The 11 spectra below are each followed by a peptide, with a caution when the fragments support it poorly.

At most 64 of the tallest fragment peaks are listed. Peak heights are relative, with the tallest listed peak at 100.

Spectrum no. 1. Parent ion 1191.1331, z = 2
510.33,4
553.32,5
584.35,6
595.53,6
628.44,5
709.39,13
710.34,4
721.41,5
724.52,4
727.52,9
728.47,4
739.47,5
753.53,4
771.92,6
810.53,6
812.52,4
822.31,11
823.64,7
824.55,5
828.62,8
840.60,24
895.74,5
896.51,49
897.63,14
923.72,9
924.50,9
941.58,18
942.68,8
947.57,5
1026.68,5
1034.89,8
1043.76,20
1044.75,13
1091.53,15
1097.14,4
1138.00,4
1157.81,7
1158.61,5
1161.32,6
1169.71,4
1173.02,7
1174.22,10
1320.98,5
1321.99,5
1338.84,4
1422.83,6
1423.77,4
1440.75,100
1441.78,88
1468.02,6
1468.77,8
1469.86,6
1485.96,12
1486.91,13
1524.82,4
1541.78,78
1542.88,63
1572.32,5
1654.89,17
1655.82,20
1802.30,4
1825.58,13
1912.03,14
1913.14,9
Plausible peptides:
1) EAIGVSGLITPWNFPTNQTSLK(+8.01) 0.90
Chemical formula: C102[13C]6H169N25[15N]2O33
Precursor mass error: -0.1 ppm
Intensity explained: 79%
Interpreted peaks: y5+ at 584.35; y8+ at 896.51; y9+ at 1043.76; y10+ at 1157.81; y12+ at 1440.75; y13+ at 1541.78; y14+ at 1654.89; y17+ at 1912.03; y19++ at 1034.89; y20++ at 1091.53; b8+ at 727.52; b9+ at 840.60; b10+ at 941.58; b13+ at 1338.84; b14+ at 1485.96; y12-H2O+ at 1422.83; y13-NH3+ at 1524.82; y17-H2O++ at 947.57; b8-H2O+ at 709.39; b10-NH3+ at 924.50; b14-NH3+ at 1468.77; a9+ at 812.52; a16+ at 1655.82; b8-H2O+ isotope at 710.34; b8+ isotope at 728.47; y8+ isotope at 897.63; b10+ isotope at 942.68; y9+ isotope at 1044.75; y10+ isotope at 1158.61; y12+ isotope at 1441.78; b14-NH3+ isotope at 1469.86; b14+ isotope at 1486.91; y13+ isotope at 1542.88; y17+ isotope at 1913.14

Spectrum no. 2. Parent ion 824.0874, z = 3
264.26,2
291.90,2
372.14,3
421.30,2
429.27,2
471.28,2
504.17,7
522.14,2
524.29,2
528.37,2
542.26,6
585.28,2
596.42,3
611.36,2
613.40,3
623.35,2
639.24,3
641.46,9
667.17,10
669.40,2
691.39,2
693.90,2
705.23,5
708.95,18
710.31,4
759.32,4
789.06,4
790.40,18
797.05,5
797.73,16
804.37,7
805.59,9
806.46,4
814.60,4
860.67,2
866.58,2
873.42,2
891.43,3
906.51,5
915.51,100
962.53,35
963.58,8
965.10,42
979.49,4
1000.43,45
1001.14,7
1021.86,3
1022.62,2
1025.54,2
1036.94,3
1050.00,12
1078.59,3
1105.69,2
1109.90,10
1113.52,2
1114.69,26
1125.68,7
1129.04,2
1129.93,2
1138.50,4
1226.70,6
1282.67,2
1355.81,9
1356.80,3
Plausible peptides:
1) IEEVAVYSYPQLVEQHEITGR(+10.01) 0.99
Chemical formula: C104[13C]6H170N24[15N]4O36
Precursor mass error: -0.5 ppm
Intensity explained: 67%
Interpreted peaks: y5+ at 585.28; y8+ at 979.49; y9+ at 1078.59; y10++ at 596.42; y12++ at 708.95; y13++ at 790.40; y15++ at 915.51; y16++ at 965.10; y17++ at 1000.43; y18++ at 1050.00; y19++ at 1114.69; b3+ at 372.14; b4+ at 471.28; b5+ at 542.26; b6+ at 641.46; b7+ at 804.37; b8+ at 891.43; y8-NH3+ at 962.53; b6-H2O+ at 623.35; b8-H2O+ at 873.42; y8-NH3+ isotope at 963.58

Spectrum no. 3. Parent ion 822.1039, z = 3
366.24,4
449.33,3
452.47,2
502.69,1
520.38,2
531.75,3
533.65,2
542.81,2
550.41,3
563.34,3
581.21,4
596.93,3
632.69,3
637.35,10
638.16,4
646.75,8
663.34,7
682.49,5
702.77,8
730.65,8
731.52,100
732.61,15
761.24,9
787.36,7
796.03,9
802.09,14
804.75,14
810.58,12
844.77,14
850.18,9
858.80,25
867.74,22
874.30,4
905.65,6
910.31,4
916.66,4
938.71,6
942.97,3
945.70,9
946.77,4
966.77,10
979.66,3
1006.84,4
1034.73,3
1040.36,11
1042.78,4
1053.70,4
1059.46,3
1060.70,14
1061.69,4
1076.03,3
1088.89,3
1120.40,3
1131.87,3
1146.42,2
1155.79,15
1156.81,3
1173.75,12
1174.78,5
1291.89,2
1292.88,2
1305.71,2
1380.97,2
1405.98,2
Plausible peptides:
1) AK(+8.01)QDVIELEGTVLDTLPNAM(+15.99)FK(+8.01) 0.99
Chemical formula: C96[13C]12H178N22[15N]4O36S
Precursor mass error: -0.1 ppm
Intensity explained: 57%
Interpreted peaks: y3+ at 449.33; y4+ at 520.38; y6+ at 731.52; y7+ at 844.77; y8+ at 945.70; y9+ at 1060.70; y10+ at 1173.75; b5+ at 550.41; b8+ at 905.65; b9+ at 1034.73; b11++ at 596.93; b12+ at 1291.89; b12++ at 646.75; b16++ at 867.74; b15-H2O++ at 802.09; b16-H2O++ at 858.80; b21++ or y10-H2O+ at 1155.79; y6+ isotope at 732.61; y8+ isotope at 946.77; y9+ isotope at 1061.69; b12+ isotope at 1292.88

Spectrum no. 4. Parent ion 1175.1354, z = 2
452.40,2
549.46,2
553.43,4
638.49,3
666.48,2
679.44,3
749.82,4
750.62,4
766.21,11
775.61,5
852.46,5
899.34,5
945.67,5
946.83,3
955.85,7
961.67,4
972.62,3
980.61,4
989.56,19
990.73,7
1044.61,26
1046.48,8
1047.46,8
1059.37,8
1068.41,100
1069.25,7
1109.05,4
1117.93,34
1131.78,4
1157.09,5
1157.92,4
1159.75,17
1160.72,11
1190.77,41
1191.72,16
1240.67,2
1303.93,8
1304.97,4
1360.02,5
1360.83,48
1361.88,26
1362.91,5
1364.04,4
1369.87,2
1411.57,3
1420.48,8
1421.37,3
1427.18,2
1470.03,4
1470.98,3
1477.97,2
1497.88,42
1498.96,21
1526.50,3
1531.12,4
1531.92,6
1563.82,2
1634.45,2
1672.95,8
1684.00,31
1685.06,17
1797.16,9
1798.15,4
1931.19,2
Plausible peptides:
1) DVPQIIWHGLPLTEAFLFSR(+10.01) 0.99
Chemical formula: C106[13C]6H167N23[15N]4O28
Precursor mass error: +0.3 ppm
Intensity explained: 75%
Interpreted peaks: y5+ at 679.44; y6+ at 750.62; y8+ at 980.61; y10+ at 1190.77; y11+ at 1303.93; y12+ at 1360.83; y13+ at 1497.88; y14+ at 1684.00; y15+ at 1797.16; y16++ at 955.85; y18++ at 1068.41; y19++ at 1117.93; b5+ at 553.43; b6+ at 666.48; b7+ at 852.46; b8+ at 989.56; b9+ at 1046.48; b10+ at 1159.75; b12+ at 1369.87; b17+ at 1931.19; b8-NH3+ at 972.62; a6+ at 638.49; a8+ at 961.67; a10+ at 1131.78; b8+ isotope at 990.73; b10+ isotope at 1160.72; y10+ isotope at 1191.72; y11+ isotope at 1304.97; y12+ isotope at 1361.88; y13+ isotope at 1498.96; y14+ isotope at 1685.06; y15+ isotope at 1798.15

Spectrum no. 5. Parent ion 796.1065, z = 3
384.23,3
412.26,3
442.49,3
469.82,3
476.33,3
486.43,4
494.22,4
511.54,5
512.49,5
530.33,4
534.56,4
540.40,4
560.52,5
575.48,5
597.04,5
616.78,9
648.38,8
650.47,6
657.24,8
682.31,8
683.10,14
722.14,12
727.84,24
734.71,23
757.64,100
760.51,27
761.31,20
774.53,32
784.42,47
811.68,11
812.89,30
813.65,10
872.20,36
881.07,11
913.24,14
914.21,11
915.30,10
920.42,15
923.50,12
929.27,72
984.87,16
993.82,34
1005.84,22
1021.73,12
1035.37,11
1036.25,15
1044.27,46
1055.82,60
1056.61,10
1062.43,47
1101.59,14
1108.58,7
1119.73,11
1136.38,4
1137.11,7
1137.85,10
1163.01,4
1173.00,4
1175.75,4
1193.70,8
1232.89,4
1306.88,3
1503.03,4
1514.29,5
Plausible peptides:
1) LGETENTQPALLTHSSALLAALK(+8.01) 0.90
Chemical formula: C98[13C]6H176N26[15N]2O35
Precursor mass error: -0.8 ppm
Intensity explained: 35%
Interpreted peaks: y11+ at 1119.73; y11++ at 560.52; y12+ at 1232.89; y12++ at 616.78; y15++ at 757.64; y17++ at 872.20; y18++ at 929.27; y19++ at 993.82; y20++ at 1044.27; y21++ at 1108.58; y22++ at 1137.11; b5+ at 530.33; b18-H2O++ at 923.50

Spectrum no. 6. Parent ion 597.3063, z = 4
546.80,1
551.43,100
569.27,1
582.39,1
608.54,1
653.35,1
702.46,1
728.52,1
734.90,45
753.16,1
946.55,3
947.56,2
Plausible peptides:
1) LAPFNVTLQHYDPINQQDHK(+8.01) 0.45
2) another sequence or form 0.55
Interpreted peaks: y18+++ at 734.90

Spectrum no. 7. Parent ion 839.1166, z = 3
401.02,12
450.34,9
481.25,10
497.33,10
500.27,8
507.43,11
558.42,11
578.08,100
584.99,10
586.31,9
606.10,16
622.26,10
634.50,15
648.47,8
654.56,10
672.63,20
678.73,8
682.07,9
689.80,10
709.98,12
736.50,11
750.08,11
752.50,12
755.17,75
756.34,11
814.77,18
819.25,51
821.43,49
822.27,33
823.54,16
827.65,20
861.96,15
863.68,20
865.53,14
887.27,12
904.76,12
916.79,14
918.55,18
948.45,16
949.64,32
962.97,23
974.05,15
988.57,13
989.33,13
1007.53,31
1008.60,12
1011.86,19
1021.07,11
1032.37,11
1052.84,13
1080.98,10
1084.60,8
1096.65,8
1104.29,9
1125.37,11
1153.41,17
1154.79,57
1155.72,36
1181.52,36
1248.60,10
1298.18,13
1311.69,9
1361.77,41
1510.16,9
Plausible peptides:
1) METLFSGIQPSGIPTIGNYIGALK(+8.01) 0.90
Chemical formula: C108[13C]6H183N25[15N]2O34S
Precursor mass error: -0.1 ppm
Intensity explained: 43%
Interpreted peaks: y11+ at 1154.79; y11++ at 578.08; y12++ at 634.50; y15++ at 755.17; y16++ at 819.25; y20++ at 1021.07; b5+ at 622.26; b9+ at 1007.53; b12+ at 1248.60; b13+ at 1361.77; b17++ at 865.53; b23++ at 1181.52; y6+ or b13-H2O++ at 672.63; b9+ isotope at 1008.60; y11+ isotope at 1155.72

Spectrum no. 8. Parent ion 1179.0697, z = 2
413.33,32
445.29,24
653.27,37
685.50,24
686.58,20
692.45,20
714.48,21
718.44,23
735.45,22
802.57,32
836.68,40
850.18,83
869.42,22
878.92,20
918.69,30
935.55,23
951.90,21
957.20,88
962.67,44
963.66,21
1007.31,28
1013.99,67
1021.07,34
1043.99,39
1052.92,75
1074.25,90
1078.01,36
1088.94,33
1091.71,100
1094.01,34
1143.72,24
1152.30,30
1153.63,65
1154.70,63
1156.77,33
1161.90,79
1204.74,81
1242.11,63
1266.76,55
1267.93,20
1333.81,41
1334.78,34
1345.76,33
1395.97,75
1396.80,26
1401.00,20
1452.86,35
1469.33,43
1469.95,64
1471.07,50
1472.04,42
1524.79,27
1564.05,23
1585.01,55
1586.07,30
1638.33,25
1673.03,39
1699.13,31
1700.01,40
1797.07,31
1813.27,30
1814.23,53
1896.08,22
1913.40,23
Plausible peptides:
1) AMEIVDNDK(+8.01)ELENYMTQAVK(+8.01) 0.99
Chemical formula: C87[13C]12H161N21[15N]4O36S2
Precursor mass error: -0.6 ppm
Intensity explained: 47%
Interpreted peaks: y6+ at 685.50; y8+ at 962.67; y9+ at 1091.71; y10+ at 1204.74; y11+ at 1333.81; y12+ at 1469.95; y12++ at 735.45; y13+ at 1585.01; y14+ at 1699.13; y14++ at 850.18; y16++ at 957.20; y17++ at 1013.99; y19++ at 1143.72; b4+ at 445.29; b10+ at 1153.63; b11+ at 1266.76; b12+ at 1395.97; b14+ at 1673.03; y16-NH3+ at 1896.08; y8+ isotope at 963.66; b11+ isotope at 1267.93; y11+ isotope at 1334.78; b12+ isotope at 1396.80; y12+ isotope at 1471.07; y13+ isotope at 1586.07; y14+ isotope at 1700.01

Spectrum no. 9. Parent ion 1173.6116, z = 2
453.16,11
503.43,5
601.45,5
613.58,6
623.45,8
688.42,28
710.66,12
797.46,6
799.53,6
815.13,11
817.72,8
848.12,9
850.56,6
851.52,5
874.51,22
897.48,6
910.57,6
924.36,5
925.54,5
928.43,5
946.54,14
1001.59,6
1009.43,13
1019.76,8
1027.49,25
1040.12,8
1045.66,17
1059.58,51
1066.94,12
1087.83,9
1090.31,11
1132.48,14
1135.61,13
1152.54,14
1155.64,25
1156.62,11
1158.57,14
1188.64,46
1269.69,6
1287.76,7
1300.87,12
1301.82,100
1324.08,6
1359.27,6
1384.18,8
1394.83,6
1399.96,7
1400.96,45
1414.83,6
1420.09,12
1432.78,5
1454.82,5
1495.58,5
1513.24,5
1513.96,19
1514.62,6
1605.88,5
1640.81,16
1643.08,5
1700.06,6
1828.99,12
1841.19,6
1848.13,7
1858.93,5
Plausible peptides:
1) LSTTDEGELVIEGQSVSLGYLK(+8.01) 0.99
Chemical formula: C96[13C]6H168N22[15N]2O38
Precursor mass error: -0.3 ppm
Intensity explained: 56%
Interpreted peaks: y5+ at 601.45; y6+ at 688.42; y8+ at 874.51; y10+ at 1059.58; y11+ at 1188.64; y12+ at 1301.82; y13+ at 1400.96; y14+ at 1513.96; y16+ at 1700.06; y16++ at 850.56; y17+ at 1828.99; b9+ at 946.54; b10+ at 1045.66; b11+ at 1158.57; b12+ at 1287.76; b18+ at 1858.93; b9-H2O+ at 928.43; b10-H2O+ at 1027.49; b12-H2O+ at 1269.69; b14-H2O+ at 1454.82; b16-H2O+ at 1640.81

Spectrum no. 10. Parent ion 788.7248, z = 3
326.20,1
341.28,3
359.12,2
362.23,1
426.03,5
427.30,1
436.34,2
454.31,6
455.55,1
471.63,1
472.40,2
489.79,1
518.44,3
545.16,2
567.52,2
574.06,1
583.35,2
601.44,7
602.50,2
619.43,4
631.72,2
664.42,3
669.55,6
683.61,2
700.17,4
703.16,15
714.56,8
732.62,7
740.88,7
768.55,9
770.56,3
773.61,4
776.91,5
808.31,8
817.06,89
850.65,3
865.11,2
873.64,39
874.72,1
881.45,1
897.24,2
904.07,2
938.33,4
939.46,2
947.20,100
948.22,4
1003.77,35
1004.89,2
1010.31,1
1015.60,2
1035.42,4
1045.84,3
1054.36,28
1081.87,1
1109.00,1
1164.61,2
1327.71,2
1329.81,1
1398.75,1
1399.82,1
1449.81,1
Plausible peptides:
1) SGLTLFLPHAYEGQGPEHSSAR(+10.01) 0.99
Chemical formula: C98[13C]6H156N26[15N]4O33
Precursor mass error: -0.3 ppm
Intensity explained: 85%
Interpreted peaks: y8+ at 850.65; y8++ at 426.03; y10+ at 1035.42; y10++ at 518.44; y11+ at 1164.61; y12+ at 1327.71; y12++ at 664.42; y13+ at 1398.75; y13++ at 700.17; y14++ at 768.55; y15++ at 817.06; y15+++ at 545.16; y16++ at 873.64; y17++ at 947.20; y18++ at 1003.77; y18+++ at 669.55; y19++ at 1054.36; y19+++ at 703.16; y20+++ at 740.88; b4+ at 359.12; b6+ at 619.43; b7+ at 732.62; b12+ at 1329.81; y15-H2O++ at 808.31; b4-H2O+ at 341.28; b5-H2O+ at 454.31; b7-H2O+ at 714.56; y13+ isotope at 1399.82

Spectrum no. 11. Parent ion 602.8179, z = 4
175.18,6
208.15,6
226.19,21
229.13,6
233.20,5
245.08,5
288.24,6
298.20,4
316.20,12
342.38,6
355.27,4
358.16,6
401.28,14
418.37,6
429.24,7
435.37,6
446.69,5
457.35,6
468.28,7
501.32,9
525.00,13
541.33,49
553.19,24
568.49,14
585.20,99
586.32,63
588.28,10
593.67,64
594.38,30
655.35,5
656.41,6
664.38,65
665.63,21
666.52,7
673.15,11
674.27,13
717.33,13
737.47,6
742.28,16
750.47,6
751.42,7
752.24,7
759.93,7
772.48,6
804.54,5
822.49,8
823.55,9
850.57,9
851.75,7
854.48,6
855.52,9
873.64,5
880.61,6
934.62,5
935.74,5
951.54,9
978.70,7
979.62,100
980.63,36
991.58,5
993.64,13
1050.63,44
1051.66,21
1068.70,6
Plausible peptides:
1) EDIDK(+8.01)K(+8.01)QQAPASTQTTQQAPAK(+8.01) 0.99
Chemical formula: C81[13C]18H166N24[15N]6O38
Precursor mass error: +0.8 ppm
Intensity explained: 30%
Interpreted peaks: y2+ at 226.19; y7+ at 751.42; y10++ at 541.33; b2+ at 245.08; b3+ at 358.16; b7+ at 873.64; b8++ at 501.32; b12++ at 664.38; y2-H2O+ at 208.15; y16-H2O++ at 823.55; b7-H2O+ at 855.52; a6+ at 717.33; y11++ or b10++ at 585.20

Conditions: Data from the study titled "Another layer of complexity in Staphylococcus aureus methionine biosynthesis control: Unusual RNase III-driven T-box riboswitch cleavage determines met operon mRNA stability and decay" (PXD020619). Source organism: Staphylococcus aureus subsp. aureus str. Newman. Proteins were cut into peptides with trypsin. Expect fragment mass errors of up to 0.5 m/z.